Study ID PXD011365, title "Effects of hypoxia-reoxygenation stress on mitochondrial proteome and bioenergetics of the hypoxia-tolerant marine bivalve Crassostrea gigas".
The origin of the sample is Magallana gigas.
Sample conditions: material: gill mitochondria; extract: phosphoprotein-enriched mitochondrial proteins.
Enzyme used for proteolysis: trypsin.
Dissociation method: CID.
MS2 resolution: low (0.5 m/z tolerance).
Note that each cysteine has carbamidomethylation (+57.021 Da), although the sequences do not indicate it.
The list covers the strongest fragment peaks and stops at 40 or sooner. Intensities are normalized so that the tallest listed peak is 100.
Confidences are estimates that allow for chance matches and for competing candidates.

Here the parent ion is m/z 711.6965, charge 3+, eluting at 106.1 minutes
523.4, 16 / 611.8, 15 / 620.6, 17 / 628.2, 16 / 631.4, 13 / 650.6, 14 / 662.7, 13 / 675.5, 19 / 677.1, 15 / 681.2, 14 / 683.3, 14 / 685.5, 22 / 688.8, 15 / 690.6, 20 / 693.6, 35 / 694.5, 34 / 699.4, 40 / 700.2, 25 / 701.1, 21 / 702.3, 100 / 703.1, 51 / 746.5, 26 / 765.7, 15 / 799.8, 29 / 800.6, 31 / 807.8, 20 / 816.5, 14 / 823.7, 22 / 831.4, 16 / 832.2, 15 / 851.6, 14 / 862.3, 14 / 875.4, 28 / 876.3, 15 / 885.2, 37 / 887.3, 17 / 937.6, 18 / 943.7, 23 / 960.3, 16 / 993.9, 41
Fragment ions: 631.4 [y6+], 746.5 [y7+ +D], 875.4 [y8+ +E], 960.3 [y18++], 702.3 [b7+], 937.6 [b18++], 993.9 [b19++ +I], 831.4 [b8+ or y15++], 703.1 [b7+ 13C], 876.3 [y8+ 13C]
Match: LTSAVMVENLSLEDGQEGIK
Match probability: 90%
PTMs: none | Chemical formula: C90H153N23O34S | Calculated mass: 2132.0671 Da | Matched intensity: 35% | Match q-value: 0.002 | Precursor neutral mass: 2132.068 Da